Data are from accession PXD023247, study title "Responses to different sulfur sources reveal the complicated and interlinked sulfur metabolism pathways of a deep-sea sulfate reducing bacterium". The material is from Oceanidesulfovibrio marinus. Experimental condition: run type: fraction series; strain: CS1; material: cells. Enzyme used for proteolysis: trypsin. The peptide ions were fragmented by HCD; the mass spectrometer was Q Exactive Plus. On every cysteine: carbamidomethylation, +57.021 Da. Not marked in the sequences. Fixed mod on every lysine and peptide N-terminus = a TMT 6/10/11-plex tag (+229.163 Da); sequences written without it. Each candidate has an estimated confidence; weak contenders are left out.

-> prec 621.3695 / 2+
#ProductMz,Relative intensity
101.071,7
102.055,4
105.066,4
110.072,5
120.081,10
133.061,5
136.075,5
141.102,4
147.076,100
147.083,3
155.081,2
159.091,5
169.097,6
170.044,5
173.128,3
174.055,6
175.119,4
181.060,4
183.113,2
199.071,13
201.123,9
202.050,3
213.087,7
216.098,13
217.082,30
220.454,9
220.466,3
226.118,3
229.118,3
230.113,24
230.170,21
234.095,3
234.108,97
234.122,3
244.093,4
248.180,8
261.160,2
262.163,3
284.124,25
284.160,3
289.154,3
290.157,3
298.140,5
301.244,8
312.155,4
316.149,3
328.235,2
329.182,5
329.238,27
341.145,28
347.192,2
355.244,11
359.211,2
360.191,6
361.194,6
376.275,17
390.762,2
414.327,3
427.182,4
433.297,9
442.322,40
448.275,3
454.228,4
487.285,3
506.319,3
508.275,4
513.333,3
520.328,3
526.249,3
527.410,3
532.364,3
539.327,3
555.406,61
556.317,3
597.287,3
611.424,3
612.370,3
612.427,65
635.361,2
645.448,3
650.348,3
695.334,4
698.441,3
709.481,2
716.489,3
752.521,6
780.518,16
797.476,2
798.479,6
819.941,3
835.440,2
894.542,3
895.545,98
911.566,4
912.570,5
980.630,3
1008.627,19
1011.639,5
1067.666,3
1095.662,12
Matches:
1. VLLGPADLSQ: very strong
PTMs: only the fixed ones | Elemental formula: C53[13C]4H97N12[15N]O17 | Theoretical neutral mass: 1240.7230 Da | Precursor mass error: +1.2 ppm | Bond coverage: 9 of 9 | Observed mass: 1240.724 Da | Order taken from the database: none
Peak labels:
y1+	147.076
y2+	234.108
y3+	347.192
b1+	329.238
b2+	442.322
b3+	555.406
b4+	612.427
b5+	709.481
b6+	780.518
b7+	895.545
b8+	1008.627
b9+	1095.662
y2-H2O+	216.098
y2-NH3+	217.082
y3-H2O+	329.182
a1+	301.244
a2+	414.327
a3+	527.410
a6+	752.521
a8+	980.630
a9+	1067.666
internal-PA-CO	141.102
internal-GP	155.081
internal-PA	169.097
internal-LS-CO	173.128
internal-LS-H2O	183.113
internal-LS	201.123
internal-GPA	226.118
internal-DL	229.118
internal-PAD	284.124
internal-DLS-H2O	298.140
internal-DLS	316.149
internal-GPAD	341.145
imm. Q	101.071
cleaved tag	230.170